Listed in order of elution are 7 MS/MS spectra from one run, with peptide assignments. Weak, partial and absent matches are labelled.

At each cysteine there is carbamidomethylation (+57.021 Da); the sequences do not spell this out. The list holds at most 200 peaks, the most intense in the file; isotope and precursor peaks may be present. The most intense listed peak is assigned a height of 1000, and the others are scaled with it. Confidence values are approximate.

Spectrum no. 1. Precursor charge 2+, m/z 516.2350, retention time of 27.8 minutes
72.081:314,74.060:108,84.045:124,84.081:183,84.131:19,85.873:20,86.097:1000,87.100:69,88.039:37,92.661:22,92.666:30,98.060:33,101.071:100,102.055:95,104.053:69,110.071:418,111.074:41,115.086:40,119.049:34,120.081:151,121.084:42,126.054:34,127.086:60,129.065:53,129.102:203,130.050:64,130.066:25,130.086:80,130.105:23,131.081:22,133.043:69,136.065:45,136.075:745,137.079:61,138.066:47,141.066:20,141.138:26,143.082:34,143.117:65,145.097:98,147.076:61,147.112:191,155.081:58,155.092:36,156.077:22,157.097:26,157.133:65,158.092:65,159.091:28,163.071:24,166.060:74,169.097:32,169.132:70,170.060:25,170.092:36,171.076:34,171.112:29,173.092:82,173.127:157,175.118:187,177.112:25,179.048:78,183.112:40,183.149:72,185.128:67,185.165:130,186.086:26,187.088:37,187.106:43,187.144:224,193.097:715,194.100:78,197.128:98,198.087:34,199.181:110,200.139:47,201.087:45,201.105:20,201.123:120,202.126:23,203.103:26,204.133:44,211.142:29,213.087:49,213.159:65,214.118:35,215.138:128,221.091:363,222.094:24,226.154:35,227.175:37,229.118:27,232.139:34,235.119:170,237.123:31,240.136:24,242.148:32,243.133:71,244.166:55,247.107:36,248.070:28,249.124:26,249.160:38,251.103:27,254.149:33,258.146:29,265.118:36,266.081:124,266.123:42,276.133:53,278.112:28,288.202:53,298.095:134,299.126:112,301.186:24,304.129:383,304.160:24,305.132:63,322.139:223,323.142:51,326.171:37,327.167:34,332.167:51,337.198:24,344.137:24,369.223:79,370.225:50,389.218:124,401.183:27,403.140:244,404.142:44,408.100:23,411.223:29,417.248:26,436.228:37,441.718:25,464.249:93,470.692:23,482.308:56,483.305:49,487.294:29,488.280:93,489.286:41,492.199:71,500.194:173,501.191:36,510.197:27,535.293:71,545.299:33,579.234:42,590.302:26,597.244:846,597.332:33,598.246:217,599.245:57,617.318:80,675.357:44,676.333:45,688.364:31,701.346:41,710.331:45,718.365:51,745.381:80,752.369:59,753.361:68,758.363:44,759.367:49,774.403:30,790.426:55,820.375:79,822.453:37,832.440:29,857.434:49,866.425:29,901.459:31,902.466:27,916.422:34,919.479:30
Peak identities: Imm-L/I 86.097 | y5 597.244 | Imm-Y 136.075 | a2 193.097 | Imm-H 110.071 | b3-H2O 304.129 | b2 221.091 | y3 403.140 | int. TL-CO 187.144 | b3 322.139 | y5 isotope 598.246 | y4 500.194 | int. PH 235.119 | int. HC 298.095 | int. TL 215.138 | y2 266.081 | y5++ 299.126 | Imm-T 74.060 | int. TL-H2O 197.128 | a2 isotope 194.100 | int. LP-CO 183.149 | int. PPHC 492.199 | Imm-L/I isotope 87.100 | Imm-C(cam) 133.043 | b3-H2O isotope 305.132 | Imm-Y isotope 137.079 | y5 2nd isotope 599.245 | b3 isotope 323.142 | y6 710.331 | y3 isotope 404.142 | y5-H2O 579.234 | Imm-H isotope 111.074 | y1-H2O 88.039 | int. YT 265.118 | int. YT-H2O 247.107 | int. YT-CO 237.123 | int. LP 211.142 | y2-H2O 248.070 | b2 isotope 222.094
Candidate: GYTLPPHCS
Confidence: 99%

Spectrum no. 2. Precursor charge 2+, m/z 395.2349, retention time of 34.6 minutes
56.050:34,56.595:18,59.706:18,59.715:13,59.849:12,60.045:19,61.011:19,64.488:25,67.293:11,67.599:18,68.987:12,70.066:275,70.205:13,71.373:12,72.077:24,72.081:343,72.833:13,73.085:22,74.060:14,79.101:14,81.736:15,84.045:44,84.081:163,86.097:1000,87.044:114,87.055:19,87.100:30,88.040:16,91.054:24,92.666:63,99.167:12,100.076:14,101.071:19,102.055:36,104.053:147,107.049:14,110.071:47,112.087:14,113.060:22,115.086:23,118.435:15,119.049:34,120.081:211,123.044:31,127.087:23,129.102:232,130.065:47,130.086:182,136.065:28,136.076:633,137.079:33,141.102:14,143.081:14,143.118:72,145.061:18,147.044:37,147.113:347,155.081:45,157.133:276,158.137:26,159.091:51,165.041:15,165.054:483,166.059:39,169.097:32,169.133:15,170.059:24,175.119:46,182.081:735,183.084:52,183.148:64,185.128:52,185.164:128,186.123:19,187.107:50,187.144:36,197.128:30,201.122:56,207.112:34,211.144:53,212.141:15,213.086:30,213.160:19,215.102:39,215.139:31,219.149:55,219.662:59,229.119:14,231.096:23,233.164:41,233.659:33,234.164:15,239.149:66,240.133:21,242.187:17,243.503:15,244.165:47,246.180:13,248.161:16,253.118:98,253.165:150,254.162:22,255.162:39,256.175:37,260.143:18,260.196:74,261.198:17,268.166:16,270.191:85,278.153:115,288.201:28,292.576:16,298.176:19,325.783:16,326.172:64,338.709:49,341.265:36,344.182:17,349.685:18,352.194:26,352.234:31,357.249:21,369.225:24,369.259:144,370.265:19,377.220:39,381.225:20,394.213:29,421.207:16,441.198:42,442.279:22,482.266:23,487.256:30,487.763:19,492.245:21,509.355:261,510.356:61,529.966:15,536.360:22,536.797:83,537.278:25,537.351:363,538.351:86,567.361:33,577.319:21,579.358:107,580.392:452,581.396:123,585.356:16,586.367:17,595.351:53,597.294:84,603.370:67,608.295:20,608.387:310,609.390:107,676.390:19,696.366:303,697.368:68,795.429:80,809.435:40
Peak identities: Imm-L/I 86.097 | y1 182.081 | Imm-Y 136.076 | a6 580.392 | b5 537.351 | Imm-V 72.081 | b6 608.387 | Imm-P 70.066 | a5 509.355 | b2-NH3 253.165 | b3 369.259 | a6 isotope 581.396 | b6 isotope 609.390 | y2 253.118 | b5 isotope 538.351 | b2 270.191 | a5 isotope 510.356 | y1 isotope 183.084 | int. RV 256.175 | a3 341.265 | Imm-Y isotope 137.079 | b4++ 233.659 | int. PA 169.097 | b3-NH3 352.234 | int. VP 197.128 | Imm-L/I isotope 87.100 | int. AA-CO 115.086 | Imm-V isotope 73.085 | int. PAA 240.133 | b3 isotope 370.265 | int. VPA 268.166 | y4 421.207 | b4++ isotope 234.164 | int. VP-CO 169.133 | int. AA 143.081 | int. PA-CO 141.102 | Imm-R-NH3 112.087
Candidate: LRVPAAY
Confidence: 98%

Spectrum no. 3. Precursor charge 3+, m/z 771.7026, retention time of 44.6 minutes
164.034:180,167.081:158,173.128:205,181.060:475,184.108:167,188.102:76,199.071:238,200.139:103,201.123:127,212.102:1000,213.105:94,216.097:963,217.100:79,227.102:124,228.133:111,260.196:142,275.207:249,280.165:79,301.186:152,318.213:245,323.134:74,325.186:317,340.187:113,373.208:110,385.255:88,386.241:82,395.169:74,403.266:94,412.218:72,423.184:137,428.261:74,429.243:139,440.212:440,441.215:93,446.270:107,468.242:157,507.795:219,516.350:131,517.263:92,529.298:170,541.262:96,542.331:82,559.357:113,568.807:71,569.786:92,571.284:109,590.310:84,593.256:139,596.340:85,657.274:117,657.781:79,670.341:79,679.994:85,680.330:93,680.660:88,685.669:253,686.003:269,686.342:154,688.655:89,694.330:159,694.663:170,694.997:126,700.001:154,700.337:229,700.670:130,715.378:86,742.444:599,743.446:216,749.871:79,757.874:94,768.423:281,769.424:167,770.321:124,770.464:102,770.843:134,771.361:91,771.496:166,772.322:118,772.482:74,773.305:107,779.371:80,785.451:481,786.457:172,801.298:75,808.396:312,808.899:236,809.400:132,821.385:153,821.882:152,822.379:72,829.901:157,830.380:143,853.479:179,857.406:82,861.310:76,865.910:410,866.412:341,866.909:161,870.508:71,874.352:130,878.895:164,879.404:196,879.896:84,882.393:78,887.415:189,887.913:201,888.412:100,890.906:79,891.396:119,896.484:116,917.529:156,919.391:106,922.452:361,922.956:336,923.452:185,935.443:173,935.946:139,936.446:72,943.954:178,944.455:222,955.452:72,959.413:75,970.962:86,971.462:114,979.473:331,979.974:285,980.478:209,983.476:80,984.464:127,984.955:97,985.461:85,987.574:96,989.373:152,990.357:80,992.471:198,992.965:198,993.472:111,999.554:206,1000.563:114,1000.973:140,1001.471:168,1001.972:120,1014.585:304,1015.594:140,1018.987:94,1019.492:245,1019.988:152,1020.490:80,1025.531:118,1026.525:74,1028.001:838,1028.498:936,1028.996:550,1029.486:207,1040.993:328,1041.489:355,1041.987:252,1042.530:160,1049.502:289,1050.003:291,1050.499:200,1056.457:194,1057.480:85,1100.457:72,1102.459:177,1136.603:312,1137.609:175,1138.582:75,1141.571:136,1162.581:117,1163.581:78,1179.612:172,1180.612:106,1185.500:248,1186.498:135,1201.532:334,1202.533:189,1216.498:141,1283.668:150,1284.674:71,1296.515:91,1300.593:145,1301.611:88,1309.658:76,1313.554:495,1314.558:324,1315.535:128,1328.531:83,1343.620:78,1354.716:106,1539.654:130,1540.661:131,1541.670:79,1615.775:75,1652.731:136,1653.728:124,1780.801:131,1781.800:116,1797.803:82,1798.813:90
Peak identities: -
Candidate: unknown

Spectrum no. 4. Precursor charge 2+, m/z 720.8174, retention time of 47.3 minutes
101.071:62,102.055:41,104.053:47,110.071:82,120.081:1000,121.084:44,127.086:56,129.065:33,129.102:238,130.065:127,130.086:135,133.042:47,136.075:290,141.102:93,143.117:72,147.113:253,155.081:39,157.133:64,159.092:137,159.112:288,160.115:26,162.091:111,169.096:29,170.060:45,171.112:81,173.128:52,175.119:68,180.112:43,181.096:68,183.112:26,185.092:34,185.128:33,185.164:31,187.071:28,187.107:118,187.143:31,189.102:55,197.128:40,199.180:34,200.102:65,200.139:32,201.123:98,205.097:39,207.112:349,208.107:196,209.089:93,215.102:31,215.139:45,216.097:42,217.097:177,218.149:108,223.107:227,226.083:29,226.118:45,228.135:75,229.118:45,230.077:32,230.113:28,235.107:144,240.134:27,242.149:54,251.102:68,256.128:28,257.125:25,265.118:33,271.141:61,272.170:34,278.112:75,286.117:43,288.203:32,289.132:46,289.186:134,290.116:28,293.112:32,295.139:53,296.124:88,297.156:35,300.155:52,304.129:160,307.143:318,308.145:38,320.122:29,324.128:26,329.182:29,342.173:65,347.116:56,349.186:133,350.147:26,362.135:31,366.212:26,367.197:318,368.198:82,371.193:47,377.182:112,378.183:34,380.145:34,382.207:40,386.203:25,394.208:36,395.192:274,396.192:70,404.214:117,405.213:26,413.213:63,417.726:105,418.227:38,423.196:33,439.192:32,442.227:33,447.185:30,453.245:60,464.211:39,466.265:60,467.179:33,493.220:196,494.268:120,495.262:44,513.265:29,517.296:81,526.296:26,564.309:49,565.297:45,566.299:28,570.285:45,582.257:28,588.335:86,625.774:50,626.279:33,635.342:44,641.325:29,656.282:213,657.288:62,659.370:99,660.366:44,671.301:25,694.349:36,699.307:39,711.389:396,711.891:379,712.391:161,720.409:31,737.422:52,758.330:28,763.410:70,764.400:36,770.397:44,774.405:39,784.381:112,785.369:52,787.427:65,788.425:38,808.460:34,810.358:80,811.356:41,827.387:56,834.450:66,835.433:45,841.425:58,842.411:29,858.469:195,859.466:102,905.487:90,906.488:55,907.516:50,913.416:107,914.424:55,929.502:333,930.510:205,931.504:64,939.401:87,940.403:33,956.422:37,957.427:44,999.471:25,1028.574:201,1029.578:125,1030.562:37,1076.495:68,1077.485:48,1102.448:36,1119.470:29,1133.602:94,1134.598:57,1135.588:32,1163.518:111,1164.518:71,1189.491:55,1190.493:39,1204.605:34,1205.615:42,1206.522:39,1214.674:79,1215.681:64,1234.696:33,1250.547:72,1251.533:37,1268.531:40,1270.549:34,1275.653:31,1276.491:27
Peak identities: -
Candidate: no reliable match

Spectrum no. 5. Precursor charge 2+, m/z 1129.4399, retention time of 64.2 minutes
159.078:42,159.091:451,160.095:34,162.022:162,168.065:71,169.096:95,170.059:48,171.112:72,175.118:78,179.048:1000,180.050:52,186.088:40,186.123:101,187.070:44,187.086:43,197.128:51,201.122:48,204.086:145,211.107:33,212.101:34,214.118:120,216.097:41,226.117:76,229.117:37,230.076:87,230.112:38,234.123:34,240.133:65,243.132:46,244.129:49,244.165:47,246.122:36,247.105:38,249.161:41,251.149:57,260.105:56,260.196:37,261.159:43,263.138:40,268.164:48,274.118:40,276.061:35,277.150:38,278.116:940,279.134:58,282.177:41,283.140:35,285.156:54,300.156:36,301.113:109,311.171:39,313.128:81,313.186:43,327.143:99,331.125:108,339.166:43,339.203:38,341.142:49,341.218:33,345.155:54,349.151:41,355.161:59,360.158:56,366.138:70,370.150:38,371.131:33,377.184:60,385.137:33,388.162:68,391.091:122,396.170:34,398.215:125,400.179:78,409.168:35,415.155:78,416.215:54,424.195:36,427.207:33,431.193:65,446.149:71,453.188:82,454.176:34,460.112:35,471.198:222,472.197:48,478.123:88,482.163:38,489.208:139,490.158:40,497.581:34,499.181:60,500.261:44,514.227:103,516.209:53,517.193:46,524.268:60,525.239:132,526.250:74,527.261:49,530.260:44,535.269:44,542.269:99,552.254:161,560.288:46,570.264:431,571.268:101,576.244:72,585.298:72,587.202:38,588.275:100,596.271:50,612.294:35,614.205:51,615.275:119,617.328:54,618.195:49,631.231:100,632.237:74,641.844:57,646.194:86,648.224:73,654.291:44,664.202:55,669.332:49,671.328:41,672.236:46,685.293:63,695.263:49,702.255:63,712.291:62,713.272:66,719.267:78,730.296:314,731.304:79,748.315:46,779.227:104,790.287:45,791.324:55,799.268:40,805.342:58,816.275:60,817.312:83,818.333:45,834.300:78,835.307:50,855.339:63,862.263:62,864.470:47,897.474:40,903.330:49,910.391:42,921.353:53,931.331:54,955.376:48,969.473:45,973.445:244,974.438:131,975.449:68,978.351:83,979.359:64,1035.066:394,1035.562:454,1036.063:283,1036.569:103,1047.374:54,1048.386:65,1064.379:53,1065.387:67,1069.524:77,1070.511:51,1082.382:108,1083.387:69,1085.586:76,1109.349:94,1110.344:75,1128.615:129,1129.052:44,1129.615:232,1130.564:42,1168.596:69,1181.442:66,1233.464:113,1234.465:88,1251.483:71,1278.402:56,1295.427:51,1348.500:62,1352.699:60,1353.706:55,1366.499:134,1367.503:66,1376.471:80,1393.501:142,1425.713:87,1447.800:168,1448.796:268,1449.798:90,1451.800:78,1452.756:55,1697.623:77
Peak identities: y1 179.048 | y2 278.116 | Imm-W 159.091 | b6-H2O 570.264 | b7-H2O 730.296 | b5-H2O 471.198 | b5 489.208 | b12 1366.499 | int. CDD 391.091 | b11-H2O 1233.464 | int. NDA 301.113 | int. DTN 331.125 | b6-H2O isotope 571.268 | b6 588.275 | int. WGT-H2O 327.143 | int. CDDS 478.123 | b11-H2O isotope 1234.465 | b9 978.351 | b3-H2O 313.128 | b7-H2O isotope 731.304 | int. NDAN 415.155 | int. DANV 400.179 | int. DTND 446.149 | b11 1251.483 | b4 388.162 | b10 1065.387 | b12 isotope 1367.503 | b10-H2O isotope 1048.386 | b9 isotope 979.359 | b12-H2O 1348.500 | y3 377.184 | y2-H2O 260.105 | y7 791.324 | b10-H2O 1047.374 | int. ANV 285.156 | int. WGT 345.155 | y1 isotope 180.050 | b5-H2O isotope 472.197 | b7 748.315 | int. NVV 313.186 | int. VCDD 490.158 | b4-H2O 370.150 | Imm-W isotope 160.095
Candidate: GSWGTVCDDSWDTNDANVVC
Confidence: 99%

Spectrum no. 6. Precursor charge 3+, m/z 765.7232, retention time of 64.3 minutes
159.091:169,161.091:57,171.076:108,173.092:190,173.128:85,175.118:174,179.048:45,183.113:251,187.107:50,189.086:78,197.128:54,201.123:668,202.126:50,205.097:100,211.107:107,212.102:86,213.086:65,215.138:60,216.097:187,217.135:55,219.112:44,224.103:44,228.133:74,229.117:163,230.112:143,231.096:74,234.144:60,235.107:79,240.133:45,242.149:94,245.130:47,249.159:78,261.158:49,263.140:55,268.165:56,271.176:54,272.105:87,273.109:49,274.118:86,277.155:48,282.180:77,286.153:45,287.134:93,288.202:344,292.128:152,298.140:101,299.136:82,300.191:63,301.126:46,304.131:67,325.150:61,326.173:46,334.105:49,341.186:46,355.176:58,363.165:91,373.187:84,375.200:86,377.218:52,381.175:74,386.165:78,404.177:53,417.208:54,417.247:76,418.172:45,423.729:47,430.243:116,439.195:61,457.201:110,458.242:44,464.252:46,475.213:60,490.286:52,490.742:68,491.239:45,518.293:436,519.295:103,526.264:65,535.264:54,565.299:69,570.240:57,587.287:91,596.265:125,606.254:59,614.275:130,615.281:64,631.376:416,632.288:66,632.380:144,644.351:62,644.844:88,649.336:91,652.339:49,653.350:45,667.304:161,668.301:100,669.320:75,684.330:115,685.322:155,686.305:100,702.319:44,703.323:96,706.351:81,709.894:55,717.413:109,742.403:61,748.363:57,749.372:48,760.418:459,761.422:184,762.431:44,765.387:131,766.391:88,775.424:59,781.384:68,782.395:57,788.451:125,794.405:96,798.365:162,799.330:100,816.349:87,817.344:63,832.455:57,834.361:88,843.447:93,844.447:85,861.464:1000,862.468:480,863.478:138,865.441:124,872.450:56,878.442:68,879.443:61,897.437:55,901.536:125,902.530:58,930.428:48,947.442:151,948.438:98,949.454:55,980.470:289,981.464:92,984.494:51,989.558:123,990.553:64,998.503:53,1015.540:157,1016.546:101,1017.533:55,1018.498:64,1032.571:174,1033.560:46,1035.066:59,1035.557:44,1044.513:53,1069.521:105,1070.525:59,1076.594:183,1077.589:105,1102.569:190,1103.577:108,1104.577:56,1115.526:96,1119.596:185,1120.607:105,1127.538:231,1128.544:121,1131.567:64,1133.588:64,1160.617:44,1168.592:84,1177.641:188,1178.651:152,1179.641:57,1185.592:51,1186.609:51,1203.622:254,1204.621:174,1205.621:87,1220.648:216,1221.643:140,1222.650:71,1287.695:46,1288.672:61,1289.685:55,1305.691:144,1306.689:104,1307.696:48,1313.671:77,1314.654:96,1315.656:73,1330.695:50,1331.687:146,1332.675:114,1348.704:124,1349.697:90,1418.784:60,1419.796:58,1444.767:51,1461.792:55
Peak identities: y7 861.464 | a2 201.123 | y7 isotope 862.468 | y6 760.418 | y4 518.293 | y5 631.376 | y2 288.202 | y10-NH3 1203.622 | y10 1220.648 | y9-NH3 1102.569 | int. TA 173.092 | int. TN 216.097 | y9 1119.596 | y6 isotope 761.422 | y1 175.118 | y8 1032.571 | y10-NH3 isotope 1204.621 | b2 229.117 | y8-NH3 1015.540 | b9 947.442 | y11-NH3 1331.687 | y5 isotope 632.380 | int. QT 230.112 | y10 isotope 1221.643 | y7 2nd isotope 863.478 | b6-H2O 614.275 | y11 1348.704 | y9-NH3 isotope 1103.577 | int. ST-H2O 171.076 | b2-H2O 211.107 | y9 isotope 1120.607 | y4 isotope 519.295 | b3-H2O 298.140 | y8-NH3 isotope 1016.546 | b7-NH3 686.305 | b9 isotope 948.438 | b7 703.323 | int. IQ 242.149 | y7-H2O 843.447 | int. NTA 287.134 | y11 isotope 1349.697 | b8 834.361 | b8-H2O 816.349 | y10-NH3 2nd isotope 1205.621 | int. QT-H2O 212.102 | y7-H2O isotope 844.447 | int. MIQ 373.187 | int. ST 189.086 | y3 417.247 | int. TE 231.096 | y10 2nd isotope 1222.650 | int. TAM 304.131 | b6 632.288 | int. TE-H2O 213.086 | b6-H2O isotope 615.281 | y6-H2O 742.403 | int. IT 215.138 | int. ST-CO 161.091 | y9-NH3 2nd isotope 1104.577 | y12 1461.792 | int. MI-CO 217.135 | y2-NH3 271.176 | int. IT-H2O 197.128 | int. STNT 404.177 | y12-NH3 1444.767 | a2 isotope 202.126 | int. VS 187.107 | y11-H2O 1330.695 | b9-NH3 930.428 | int. MI 245.130 | int. NTAM 418.172 | y6 2nd isotope 762.431
Candidate: EVSTNTAMIQTSK[+43.0058]TEITELR
Confidence: 90%

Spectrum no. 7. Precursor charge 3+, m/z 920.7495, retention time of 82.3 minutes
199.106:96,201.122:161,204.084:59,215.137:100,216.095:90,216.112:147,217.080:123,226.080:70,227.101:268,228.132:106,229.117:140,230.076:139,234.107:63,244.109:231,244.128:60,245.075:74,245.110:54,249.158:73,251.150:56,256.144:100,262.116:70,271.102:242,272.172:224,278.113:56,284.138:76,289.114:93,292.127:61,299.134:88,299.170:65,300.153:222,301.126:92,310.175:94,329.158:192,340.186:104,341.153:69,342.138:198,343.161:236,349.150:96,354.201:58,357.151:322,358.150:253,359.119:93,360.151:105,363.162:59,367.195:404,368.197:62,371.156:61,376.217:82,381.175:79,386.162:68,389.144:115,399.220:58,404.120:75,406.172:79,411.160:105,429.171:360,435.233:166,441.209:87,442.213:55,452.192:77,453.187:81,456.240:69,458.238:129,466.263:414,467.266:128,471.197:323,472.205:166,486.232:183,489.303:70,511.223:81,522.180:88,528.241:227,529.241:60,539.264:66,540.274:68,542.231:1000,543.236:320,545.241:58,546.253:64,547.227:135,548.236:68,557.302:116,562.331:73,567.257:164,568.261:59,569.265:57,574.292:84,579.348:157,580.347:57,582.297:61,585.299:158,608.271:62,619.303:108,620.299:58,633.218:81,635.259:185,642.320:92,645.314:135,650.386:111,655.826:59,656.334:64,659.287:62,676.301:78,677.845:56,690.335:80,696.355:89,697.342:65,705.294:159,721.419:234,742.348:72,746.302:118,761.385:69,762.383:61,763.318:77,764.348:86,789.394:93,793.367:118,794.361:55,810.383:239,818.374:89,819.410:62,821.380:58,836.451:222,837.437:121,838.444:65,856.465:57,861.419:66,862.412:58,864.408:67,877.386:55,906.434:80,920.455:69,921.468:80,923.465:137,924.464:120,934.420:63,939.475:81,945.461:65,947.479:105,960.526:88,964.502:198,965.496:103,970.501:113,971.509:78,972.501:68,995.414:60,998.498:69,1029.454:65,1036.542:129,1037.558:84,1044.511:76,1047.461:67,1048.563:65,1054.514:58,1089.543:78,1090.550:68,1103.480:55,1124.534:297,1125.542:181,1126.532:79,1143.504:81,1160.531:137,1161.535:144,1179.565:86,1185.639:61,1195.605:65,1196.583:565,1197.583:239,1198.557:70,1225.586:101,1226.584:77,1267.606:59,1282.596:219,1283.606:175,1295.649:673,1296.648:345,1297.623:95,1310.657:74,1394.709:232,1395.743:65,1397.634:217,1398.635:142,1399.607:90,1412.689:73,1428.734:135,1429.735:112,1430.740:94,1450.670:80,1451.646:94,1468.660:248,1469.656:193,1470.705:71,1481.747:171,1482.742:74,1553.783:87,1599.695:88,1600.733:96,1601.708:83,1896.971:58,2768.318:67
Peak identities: y4 466.263 | y3 367.195 | y10 1124.534 | b3 358.150 | y14 1468.660 | int. IDN 343.161 | y7 721.419 | y8 836.451 | y12 1282.596 | y13 1397.634 | y9 964.502 | y14 isotope 1469.656 | y10 isotope 1125.542 | y12 isotope 1283.606 | y5 579.348 | b10 1161.535 | y13 isotope 1398.635 | y4 isotope 467.266 | y6 650.386 | y9-NH3 947.479 | y9 isotope 965.496 | y11 1225.586 | int. NAY 349.150 | y2 310.175 | y14-NH3 1451.646 | y15 1599.695 | b10-H2O 1143.504 | y14-H2O 1450.670 | y11 isotope 1226.584 | int. CQD 404.120 | y5-NH3 562.331 | int. IDNL 456.240 | int. QDAA 386.162 | y8-NH3 819.410 | y3 isotope 368.197 | y5 isotope 580.347
Candidate: [+43.0058]-AGWNAYIDNLMADGTCQDAAIVGYK
Confidence: 75%

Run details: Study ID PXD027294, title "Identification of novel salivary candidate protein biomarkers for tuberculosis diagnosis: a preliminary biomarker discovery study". Organism(s): Homo sapiens. Saliva from people presenting with symptoms suggestive of tuberculosis was profiled by label-free shotgun proteomics to find candidate diagnostic protein biomarkers. Eleven confirmed TB cases were age-matched with eleven patients with other respiratory diseases, and pooled TB and non-TB samples were also run. Salivary proteins methanol/chloroform precipitated, FASP trypsin digestion, C18 desalting; nanoLC C18 (60 min 6-40% acetonitrile gradient) on Q Exactive Orbitrap, top-10 data-dependent acquisition, positive mode. Sample conditions: material: saliva. The proteins underwent trypsin digestion. Peptides were fragmented with HCD and the spectra were recorded on Q Exactive.